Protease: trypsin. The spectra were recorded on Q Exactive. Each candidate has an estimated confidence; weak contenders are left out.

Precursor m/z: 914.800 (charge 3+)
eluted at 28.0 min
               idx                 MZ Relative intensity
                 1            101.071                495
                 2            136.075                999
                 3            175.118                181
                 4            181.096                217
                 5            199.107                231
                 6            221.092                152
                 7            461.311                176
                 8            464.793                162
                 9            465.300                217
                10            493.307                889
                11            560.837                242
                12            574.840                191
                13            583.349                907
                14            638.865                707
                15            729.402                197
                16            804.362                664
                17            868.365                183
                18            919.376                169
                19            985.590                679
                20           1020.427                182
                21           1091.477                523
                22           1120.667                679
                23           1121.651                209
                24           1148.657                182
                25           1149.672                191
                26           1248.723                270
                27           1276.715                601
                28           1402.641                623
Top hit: (+304.21)-RIPSAVGYQPTLATDM(+15.99)GTMQER (0.45); or (+304.21)-RIPSAVGYQPTLATDMGTM(+15.99)QER (0.45)
The doubt is over which residue is modified.
Precursor neutral mass: 2741.378 Da
Annotation, assuming the first: 101.071 (immonium Q) | 136.075 (immonium Y) | 175.118 (y1) | 181.096 (internal PT-18) | 199.107 (internal PT) | 221.092 (internal GY) | 461.311 (b1) | 464.793 (b6(2+)) | 493.307 (b7(2+)) | 574.840 (b8(2+)) | 638.865 (b9(2+)) | 729.402 (b11-17(2+)) | 804.362 (y7-64) | 868.365 (y7) | 985.590 (b7) | 1020.427 (y9-64) | 1091.477 (y10-64) | 1120.667 (a8) | 1148.657 (b8) | 1248.723 (a9) | 1276.715 (b9)